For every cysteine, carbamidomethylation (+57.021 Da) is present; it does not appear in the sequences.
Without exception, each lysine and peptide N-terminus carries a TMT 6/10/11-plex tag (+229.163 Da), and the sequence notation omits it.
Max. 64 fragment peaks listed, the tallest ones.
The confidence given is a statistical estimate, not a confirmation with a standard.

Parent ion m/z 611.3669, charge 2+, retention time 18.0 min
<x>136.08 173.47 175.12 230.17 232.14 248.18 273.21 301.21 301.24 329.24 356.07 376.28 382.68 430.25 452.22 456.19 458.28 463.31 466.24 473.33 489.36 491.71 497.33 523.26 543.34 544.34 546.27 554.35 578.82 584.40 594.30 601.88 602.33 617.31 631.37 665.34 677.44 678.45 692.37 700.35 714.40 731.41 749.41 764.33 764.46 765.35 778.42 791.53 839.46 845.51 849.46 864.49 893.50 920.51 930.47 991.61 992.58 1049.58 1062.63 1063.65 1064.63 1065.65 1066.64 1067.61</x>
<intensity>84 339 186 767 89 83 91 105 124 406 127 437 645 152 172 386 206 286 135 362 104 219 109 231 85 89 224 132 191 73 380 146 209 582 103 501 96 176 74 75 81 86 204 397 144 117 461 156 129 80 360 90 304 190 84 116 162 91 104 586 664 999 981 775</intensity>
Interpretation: VEGSFPK
Reliability: 0.90
Alternatives: -
Formula: C51[13C]8H94N10[15N]2O15 | Mass error: +1.8 ppm | Explained intensity: 20% | Cleavages seen: 5 of 6 | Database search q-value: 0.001 | Order not shown by the fragments: G3-S4
Peak identities:
230.17,tag ion
301.24,a1
329.24,b1
376.28,y1
458.28,b2
473.33,y2
602.33,b4
731.41,b5-H2O
749.41,b5
764.46,y5
893.50,y6

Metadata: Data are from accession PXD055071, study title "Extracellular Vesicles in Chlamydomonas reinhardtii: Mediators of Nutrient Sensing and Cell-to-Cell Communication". Sample: Chlamydomonas reinhardtii. Conditions of this sample: material: extracellular vesicles from culture medium. Digestion enzyme: trypsin. Spectra were acquired by HCD fragmentation; the instrument was Orbitrap Fusion.